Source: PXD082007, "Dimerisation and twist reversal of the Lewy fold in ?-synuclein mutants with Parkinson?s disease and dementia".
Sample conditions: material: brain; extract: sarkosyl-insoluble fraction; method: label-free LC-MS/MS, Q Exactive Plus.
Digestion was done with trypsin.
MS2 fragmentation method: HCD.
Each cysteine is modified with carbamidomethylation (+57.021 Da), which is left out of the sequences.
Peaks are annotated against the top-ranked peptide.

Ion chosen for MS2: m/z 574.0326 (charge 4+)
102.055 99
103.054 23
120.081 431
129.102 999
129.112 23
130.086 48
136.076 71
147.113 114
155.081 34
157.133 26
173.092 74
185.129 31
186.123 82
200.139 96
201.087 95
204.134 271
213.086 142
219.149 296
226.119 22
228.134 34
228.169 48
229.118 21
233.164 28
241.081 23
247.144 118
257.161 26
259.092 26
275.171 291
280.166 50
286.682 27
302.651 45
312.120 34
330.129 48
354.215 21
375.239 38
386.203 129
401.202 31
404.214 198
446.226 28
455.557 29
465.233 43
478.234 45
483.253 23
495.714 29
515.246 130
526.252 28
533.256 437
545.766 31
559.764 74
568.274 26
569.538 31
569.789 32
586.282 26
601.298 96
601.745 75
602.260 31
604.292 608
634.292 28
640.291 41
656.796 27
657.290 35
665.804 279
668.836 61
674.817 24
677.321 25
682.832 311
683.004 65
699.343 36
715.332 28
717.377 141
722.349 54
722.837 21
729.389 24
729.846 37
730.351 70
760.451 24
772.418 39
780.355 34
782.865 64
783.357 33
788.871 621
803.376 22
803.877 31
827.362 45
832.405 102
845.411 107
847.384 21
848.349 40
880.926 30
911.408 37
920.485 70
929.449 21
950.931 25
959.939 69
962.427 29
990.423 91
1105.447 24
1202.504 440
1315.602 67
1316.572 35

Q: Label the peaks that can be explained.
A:
147.113,y1 +K
204.134,y2 +G
275.171,y3 +A
404.214,y4 +E
533.256,y5 +E
604.292,y6 +A
302.651,y6++
717.377,y7 +L
832.405,y8 +D
929.449,y9 +P
465.233,y9++
782.865,y14++
847.384,y15++ +E
911.408,y17++ +GA
959.939,y18++ +P
640.291,y18+++
247.144,b2 +FV
375.239,b3 +K
729.389,b7
601.298,b11++
401.202,b11+++
682.832,b12++ +Y
455.557,b12+++
788.871,b14++ +PD
526.252,b14+++
845.411,b15++ +L
880.926,b16++ +A
129.102,y1-H2O
130.086,y1-NH3
186.123,y2-H2O
257.161,y3-H2O
386.203,y4-H2O
515.246,y5-H2O
586.282,y6-H2O
950.931,y18-H2O++
228.134,b4-NH3++
722.349,b13-H2O++
722.837,b13-NH3++
780.355,b14-NH3++
219.149,a2
155.081,int(PG)
157.133,int(LA-CO)
173.092,int(AE-CO)
185.129,int(LA)
201.087,int(AE)
213.086,int(PD)
226.119,int(PGA)
228.169,int(VK)
229.118,int(DL)
241.081,int(EE-H2O)
259.092,int(EE)
312.120,int(AEE-H2O)
330.129,int(AEE)
354.215,int(KPGA)
102.055,E immonium
120.081,F immonium
129.112,R immonium
136.076,Y immonium

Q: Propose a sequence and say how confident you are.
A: FVKPGAENSRDYPDLAEEAGK, probability 99%

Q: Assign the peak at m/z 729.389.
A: m/z 729.389 is labelled b7, which refers to the first 7 residues (FVKPGAE), charge 1+.

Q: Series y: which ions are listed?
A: y1, y2, y3, y4, y5, y6, y7, y8, y9, y14, y15, y17 and y18.